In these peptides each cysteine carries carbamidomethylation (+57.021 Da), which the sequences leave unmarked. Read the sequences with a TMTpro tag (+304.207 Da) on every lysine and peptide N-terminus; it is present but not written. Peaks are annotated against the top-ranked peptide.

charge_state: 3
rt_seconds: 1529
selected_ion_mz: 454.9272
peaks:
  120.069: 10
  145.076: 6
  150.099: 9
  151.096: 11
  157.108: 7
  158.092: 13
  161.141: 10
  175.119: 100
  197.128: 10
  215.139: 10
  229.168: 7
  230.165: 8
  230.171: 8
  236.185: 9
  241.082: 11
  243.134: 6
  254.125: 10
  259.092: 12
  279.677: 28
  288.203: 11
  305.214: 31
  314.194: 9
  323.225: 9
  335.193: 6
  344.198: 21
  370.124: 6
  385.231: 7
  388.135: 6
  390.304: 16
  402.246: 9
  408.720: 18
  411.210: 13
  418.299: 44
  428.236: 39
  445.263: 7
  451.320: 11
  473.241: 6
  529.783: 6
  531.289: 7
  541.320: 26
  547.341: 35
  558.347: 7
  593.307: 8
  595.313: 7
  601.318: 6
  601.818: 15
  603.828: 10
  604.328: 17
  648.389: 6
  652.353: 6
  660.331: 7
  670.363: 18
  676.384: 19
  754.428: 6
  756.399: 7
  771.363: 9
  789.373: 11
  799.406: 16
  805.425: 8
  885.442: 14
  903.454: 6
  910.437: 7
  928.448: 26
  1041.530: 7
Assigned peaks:
m/z 175.119: y1
m/z 445.263: y3
m/z 558.347: y4
m/z 279.677: y4++
m/z 344.198: y5++
m/z 408.720: y6++
m/z 473.241: y7++
m/z 418.299: b1
m/z 547.341: b2
m/z 676.384: b3
m/z 805.425: b4
m/z 157.108: y1-H2O
m/z 158.092: y1-NH3
m/z 314.194: y2-NH3
m/z 428.236: y3-NH3
m/z 541.320: y4-NH3
m/z 670.363: y5-NH3
m/z 335.193: y5-H2O++
m/z 799.406: y6-NH3
m/z 928.448: y7-NH3
m/z 390.304: a1
m/z 648.389: a3
m/z 215.139: EI-CO internal
m/z 241.082: EE-H2O internal
m/z 243.134: EI internal
m/z 259.092: EE internal
m/z 370.124: EEE-H2O internal
m/z 388.135: EEE internal
m/z 305.214: tag ion
Peptide candidates: {"LEEEINRR": 0.99}
Chemical formula: C51[13C]7H100N16[15N]2O19
Calculated mass: 1361.7588 Da
Matched intensity: 64%
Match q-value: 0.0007

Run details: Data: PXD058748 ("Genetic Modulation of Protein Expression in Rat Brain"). Organism of origin: Rattus norvegicus. The sample: material: whole brain. Enzyme used for proteolysis: trypsin. Acquired on Orbitrap Fusion with HCD.